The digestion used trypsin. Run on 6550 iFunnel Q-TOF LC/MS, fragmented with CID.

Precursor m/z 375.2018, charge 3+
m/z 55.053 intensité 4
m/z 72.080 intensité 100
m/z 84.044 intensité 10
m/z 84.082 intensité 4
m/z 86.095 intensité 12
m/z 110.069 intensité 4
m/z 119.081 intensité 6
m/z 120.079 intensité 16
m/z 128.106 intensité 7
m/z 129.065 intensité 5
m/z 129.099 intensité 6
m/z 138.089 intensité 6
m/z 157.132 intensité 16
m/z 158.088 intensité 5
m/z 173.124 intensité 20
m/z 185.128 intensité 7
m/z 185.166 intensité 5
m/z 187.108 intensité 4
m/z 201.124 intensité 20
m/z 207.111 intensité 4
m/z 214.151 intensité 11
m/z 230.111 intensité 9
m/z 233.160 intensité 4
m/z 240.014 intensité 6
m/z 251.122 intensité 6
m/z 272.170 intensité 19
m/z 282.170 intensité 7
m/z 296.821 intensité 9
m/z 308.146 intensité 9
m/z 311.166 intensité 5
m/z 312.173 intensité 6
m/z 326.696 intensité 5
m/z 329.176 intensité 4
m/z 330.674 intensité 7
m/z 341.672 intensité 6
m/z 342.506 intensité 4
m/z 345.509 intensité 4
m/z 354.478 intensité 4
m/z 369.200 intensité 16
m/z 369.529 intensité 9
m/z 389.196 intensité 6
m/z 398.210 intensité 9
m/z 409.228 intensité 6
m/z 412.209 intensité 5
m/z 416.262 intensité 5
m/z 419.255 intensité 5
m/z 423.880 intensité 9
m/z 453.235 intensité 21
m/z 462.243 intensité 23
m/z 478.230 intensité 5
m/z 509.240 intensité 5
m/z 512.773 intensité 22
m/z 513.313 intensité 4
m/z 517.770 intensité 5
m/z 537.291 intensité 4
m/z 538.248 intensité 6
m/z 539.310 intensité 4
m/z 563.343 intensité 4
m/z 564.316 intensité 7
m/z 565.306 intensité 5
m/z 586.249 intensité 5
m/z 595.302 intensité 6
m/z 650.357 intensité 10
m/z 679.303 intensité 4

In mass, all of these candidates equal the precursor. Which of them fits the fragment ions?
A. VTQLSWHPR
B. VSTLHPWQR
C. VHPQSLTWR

Which one? A, VTQLSWHPR. Match counts for b and y ions: 9 for A, 2 for B and 2 for C.

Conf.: 90%
Annotated peaks:
272.170 y2+
409.228 y3+
595.302 y4+
341.672 y5++
398.210 y6++
462.243 y7++
512.773 y8++
201.124 b2+
329.176 b3+
158.088 y1-NH3+
453.235 y7-H2O++
311.166 b3-H2O+
173.124 a2+
369.200 precursor-H2O+++
369.529 precursor-NH3+++
230.111 int. TQ
72.080 imm V
84.044 imm Q-NH3
86.095 imm L/I
110.069 imm H